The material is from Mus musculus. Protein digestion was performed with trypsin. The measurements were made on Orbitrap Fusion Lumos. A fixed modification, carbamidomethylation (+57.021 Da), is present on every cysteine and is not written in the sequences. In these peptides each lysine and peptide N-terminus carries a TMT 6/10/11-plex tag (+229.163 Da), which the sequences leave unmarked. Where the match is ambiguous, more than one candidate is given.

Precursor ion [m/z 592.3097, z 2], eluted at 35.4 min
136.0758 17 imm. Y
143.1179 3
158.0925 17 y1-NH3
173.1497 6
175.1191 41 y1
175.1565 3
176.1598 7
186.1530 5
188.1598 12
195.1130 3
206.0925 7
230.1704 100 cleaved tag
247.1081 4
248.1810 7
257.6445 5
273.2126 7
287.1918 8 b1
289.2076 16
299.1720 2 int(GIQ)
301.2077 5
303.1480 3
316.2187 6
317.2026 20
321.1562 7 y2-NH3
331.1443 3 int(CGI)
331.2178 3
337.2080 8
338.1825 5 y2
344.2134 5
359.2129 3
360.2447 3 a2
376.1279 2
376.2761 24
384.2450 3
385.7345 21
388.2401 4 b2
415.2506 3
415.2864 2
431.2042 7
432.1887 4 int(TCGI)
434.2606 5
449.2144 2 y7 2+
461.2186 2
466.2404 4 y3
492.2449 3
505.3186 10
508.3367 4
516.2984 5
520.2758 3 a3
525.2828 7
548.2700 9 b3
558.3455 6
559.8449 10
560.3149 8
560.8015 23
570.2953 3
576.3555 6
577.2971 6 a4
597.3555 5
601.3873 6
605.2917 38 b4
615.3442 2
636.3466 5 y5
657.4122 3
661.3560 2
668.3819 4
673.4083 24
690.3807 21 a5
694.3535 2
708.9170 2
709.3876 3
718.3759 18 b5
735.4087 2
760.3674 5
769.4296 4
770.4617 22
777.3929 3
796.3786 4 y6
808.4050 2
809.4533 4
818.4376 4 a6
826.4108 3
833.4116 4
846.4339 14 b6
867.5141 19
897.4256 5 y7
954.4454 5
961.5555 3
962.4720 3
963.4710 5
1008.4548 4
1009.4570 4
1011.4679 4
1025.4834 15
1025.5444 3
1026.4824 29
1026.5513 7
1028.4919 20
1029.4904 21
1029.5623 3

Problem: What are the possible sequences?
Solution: GTCGIQYR (prob. 99%)
Likely co-fragmented peptide: SPPPAEK (2+, m/z 592.36): y1 376.2761, y2 505.3186, y3 576.3555, y4 673.4083, y5 770.4617, y6 867.5141